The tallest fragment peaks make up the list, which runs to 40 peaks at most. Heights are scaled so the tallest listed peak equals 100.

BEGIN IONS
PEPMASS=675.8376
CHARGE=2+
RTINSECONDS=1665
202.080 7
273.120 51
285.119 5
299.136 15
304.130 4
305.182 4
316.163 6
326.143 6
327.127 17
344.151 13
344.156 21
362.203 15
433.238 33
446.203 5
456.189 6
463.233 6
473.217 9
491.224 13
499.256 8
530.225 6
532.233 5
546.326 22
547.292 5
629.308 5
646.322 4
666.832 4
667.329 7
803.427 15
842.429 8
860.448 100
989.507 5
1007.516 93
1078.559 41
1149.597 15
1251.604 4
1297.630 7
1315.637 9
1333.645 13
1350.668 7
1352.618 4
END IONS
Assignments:
mz,ion
305.182,y3 +ASK
362.203,y4 +G
433.238,y5 +A
546.326,y6 +L
803.427,y8 +QE
860.448,y9 +G
1007.516,y10 +F
1078.559,y11 +A
1149.597,y12 +A
202.080,b2 +SN
273.120,b3 +A
344.156,b4 +A
491.224,b5 +F
842.429,y9-H2O
989.507,y10-H2O
326.143,b4-H2O
327.127,b4-NH3
473.217,b5-H2O
316.163,a4
463.233,a5
666.832,p-H2O(2+)
667.329,p-NH3(2+)
1350.668,p
Candidate: SNAAFGQELAGASK (confident, 99%)
Calculated monoisotopic mass: 1349.6575 Da
Precursor mass error: +2.3 ppm
Share of listed intensity explained: 81%
Measured neutral mass: 1349.661 Da

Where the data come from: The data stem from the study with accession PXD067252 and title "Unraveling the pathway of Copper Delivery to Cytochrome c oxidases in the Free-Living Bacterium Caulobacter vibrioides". The sample was taken from Caulobacter vibrioides NA1000. Sample details: strain: NA1000; material: whole cells. The enzyme used for digestion was trypsin. Analysis was carried out on timsTOF Pro.